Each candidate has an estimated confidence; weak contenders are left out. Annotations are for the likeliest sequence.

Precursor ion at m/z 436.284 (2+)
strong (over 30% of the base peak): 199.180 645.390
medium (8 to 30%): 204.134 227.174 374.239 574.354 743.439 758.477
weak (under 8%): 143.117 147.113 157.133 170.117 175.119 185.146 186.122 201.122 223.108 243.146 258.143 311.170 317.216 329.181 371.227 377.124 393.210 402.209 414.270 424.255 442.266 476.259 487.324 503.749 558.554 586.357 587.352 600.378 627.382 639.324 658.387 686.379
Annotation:
645.390	y7
199.180	a2
758.477	y8
374.239	y4
574.354	y6
227.174	b2
204.134	y2
487.324	y5
329.181	int(ASIG)
627.382	y7-H2O
317.216	y3
147.113	y1
371.227	y8-NH3^2+
258.143	int(SIG)
186.122	y2-H2O
201.122	int(SI)
Putative IDs:
1. IIASIGLGK (99%)
Modifications: none | Chemical formula: C40H74N10O11 | Matched intensity: 74% | Order not fixed by the main ion series: none

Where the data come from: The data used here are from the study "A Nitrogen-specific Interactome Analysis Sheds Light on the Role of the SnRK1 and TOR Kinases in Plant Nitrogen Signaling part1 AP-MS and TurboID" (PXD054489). The sample analysed here came from Arabidopsis thaliana. The sample: strain: PSB-D cell culture; material: cell suspension culture cells. Digested with trypsin. Instrument of acquisition: Q Exactive.